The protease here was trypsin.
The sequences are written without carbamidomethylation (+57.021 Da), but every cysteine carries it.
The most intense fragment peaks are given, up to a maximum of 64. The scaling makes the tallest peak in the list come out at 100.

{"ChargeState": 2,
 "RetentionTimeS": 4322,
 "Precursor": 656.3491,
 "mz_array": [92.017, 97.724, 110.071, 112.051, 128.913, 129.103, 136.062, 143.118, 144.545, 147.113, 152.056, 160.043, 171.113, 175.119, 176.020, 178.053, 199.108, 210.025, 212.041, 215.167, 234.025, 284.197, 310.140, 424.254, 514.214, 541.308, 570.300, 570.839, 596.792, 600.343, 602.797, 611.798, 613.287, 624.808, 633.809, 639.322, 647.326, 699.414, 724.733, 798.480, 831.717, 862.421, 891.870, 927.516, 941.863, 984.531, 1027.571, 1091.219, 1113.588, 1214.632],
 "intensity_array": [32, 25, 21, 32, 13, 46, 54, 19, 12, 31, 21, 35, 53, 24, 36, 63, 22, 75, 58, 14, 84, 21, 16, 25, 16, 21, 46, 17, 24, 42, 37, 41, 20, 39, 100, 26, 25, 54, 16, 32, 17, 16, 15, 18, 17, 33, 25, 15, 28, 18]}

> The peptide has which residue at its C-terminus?
Residue: arginine (R).

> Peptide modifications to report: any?
No, there is none to report.

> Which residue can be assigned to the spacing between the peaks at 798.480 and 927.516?
Subtraction gives 129.036, which matches the residue mass of glutamate (E) (129.043).

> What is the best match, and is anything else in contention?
{"PTEGEVVSPIAGR": "99%"}

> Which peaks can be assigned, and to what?
- 699.414: y7
- 171.113: a2
- 600.343: y6
- 984.531: y10
- 798.480: y8
- 1113.588: y11
- 175.119: y1
- 199.108: b2
- 613.287: b6
- 927.516: y9
- 1214.632: y12
- 310.140: b3-H2O
- 514.214: b5

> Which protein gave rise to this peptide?
PTS system glucose-specific EIIA component (crr, Q93P61), residues 50 to 62 (other genes whose proteins hold it: 2).